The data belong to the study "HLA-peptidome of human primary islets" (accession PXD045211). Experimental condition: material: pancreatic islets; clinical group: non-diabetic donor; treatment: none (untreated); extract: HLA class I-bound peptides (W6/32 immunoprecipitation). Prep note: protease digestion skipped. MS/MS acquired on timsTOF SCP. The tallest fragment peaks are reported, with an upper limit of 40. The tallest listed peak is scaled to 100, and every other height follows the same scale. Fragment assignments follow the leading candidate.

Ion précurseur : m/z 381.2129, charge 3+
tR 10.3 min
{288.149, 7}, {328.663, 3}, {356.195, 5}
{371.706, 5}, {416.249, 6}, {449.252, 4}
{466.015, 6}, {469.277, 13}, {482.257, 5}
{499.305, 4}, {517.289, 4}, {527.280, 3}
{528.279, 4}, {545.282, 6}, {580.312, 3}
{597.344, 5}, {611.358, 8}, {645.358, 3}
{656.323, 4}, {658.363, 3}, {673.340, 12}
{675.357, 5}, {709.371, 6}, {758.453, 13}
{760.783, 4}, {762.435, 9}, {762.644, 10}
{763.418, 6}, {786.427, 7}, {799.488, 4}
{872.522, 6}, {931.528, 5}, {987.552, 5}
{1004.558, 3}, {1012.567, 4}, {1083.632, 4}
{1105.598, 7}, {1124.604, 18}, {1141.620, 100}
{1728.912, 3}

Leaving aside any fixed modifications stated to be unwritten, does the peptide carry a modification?
No, none.

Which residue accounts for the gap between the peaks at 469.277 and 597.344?
For a gap of 128.067, the match is glutamine (Q), with residue mass 128.059.

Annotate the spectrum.
| m/z | ion |
|---|---|
| 356.195 | y3 +LSH |
| 469.277 | y4 +I |
| 597.344 | y5 +Q |
| 288.149 | b2 +RM |
| 416.249 | b3 +K |
| 545.282 | b4 +E |
| 673.340 | b5 +Q |
| 786.427 | b6 +I |
| 580.312 | y5-17 |
| 709.371 | y6-17 |
| 527.280 | b4-18 |
| 528.279 | b4-17 |
| 656.323 | b5-17 |
| 328.663 | b5-17^2 |
| 517.289 | a4 |
| 645.358 | a5 |
| 1141.620 | precursor |

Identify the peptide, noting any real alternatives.
RMKEQILSH (confidence 99%)

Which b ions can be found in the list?
b2, b3, b4, b5 and b6.

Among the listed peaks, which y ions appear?
y3, y4 and y5.